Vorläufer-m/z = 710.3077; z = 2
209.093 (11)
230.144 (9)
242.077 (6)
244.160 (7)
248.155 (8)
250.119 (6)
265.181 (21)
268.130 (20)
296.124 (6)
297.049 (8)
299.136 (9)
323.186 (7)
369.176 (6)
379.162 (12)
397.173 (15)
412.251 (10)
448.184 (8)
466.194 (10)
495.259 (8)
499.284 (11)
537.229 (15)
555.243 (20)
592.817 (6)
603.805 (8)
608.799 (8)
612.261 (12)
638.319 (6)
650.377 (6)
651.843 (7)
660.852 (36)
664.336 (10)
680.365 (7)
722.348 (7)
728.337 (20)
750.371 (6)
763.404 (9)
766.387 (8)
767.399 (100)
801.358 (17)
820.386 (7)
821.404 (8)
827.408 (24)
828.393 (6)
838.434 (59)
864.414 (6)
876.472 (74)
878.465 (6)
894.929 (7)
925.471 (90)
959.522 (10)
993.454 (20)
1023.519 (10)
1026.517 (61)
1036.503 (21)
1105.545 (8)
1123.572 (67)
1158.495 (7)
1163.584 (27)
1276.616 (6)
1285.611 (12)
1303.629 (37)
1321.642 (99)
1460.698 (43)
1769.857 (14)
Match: DT(ph)PTSAGPNSFNK(+4)
Confidence: firm
Chemical formula: C56H83[2H]4N16O25P | Intensity explained: 42% | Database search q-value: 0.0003 | Protein: PEST proteolytic signal-containing nuclear protein (PCNP, Q8WW12) | Location: 138-150 | Precursor neutral mass: 1418.601 Da | Stretches of unproven order: D1-T2, G7-N9, N12-K13
Ion assignments:
mz,ion
248.155,y2-17
265.181,y2
296.124,b3-98
297.049,b2
299.136,int(PNS)
397.173,b4-98
412.251,y3
499.284,y4
555.243,b6-98
603.805,y12-98^2
612.261,b7-98
750.371,y7-17
767.399,y7
821.404,y8-17
838.434,y8
925.471,y9
1026.517,y10
1123.572,y11

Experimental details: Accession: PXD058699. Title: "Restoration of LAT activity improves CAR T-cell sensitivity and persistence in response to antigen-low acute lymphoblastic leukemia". Material from Homo sapiens was analysed. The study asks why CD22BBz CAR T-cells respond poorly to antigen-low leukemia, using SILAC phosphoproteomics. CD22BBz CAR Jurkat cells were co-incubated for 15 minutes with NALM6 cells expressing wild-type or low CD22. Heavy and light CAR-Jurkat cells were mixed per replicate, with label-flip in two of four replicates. The peptides come from proteins digested with trypsin. MS/MS acquired on Q Exactive HF-X. Note that fragments of known charge are reported as if singly charged.